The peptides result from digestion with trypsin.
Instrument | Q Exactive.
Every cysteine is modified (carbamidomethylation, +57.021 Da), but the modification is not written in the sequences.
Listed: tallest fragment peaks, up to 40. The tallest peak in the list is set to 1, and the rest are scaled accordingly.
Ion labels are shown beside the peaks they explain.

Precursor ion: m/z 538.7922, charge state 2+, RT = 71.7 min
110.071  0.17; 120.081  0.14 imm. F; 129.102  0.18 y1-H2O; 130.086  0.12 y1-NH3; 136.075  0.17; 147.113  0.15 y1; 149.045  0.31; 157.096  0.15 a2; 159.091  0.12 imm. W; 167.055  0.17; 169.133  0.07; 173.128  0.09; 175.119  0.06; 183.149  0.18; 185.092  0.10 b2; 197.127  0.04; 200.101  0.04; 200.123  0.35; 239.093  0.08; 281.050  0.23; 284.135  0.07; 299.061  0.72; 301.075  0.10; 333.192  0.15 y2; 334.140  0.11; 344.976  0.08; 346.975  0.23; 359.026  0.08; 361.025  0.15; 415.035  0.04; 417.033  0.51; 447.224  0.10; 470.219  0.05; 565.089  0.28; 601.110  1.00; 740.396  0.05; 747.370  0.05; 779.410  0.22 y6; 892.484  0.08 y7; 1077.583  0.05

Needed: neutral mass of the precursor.
From (m/z − 1.00728) × 2 we get 1075.570 Da.

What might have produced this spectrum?
SPIDFALWK
P(correct): 98%

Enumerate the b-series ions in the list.
b2.

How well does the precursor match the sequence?
The error is -0.4 ppm relative to the theoretical m/z of 538.7924.